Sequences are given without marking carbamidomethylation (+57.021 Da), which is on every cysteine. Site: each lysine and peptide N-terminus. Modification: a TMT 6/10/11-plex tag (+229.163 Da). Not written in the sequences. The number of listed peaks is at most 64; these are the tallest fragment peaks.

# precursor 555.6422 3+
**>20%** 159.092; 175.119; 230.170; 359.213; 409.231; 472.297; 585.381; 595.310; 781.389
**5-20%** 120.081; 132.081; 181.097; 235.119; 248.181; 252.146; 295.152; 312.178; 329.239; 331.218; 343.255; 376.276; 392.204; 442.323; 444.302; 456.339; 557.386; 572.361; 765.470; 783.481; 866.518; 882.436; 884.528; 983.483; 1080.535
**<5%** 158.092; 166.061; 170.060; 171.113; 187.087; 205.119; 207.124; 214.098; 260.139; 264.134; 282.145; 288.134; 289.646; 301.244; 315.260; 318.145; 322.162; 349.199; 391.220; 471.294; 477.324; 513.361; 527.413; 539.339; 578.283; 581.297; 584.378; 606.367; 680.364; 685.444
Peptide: ELIPTTWWPHR - 99%
Modified residues: only the fixed ones
Elemental formula: C77[13C]4H118N19[15N]O18
Theoretical neutral mass: 1663.9038 Da
Precursor error: +0.6 ppm
Backbone bonds with an ion: 10 of 10
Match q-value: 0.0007
Neutral mass: 1663.905 Da
Residues the ladder does not order: none
Interpreted peaks:
158.092: y1-NH3
159.092: W immonium
175.119: y1
205.119: y3 2+
207.124: int. PH-CO
230.170: cleaved tag
235.119: int. PH
260.139: int. TW-CO
288.134: int. TW
289.646: y4-NH3 2+
295.152: y2-NH3
312.178: y2
331.218: a1
359.213: b1
391.220: y3-H2O
392.204: y3-NH3
409.231: y3
444.302: a2
472.297: b2
557.386: a3
578.283: y4-NH3
585.381: b3
595.310: y4
765.470: b5-H2O
781.389: y5
783.481: b5
866.518: b6-H2O
882.436: y6
884.528: b6
983.483: y7
1080.535: y8

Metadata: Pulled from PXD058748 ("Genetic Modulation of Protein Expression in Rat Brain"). The sample was sourced from Rattus norvegicus. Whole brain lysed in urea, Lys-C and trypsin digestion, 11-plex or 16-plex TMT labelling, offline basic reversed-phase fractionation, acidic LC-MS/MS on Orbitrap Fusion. Sample details: material: whole brain. Digestion: trypsin. Acquisition: HCD on Orbitrap Fusion.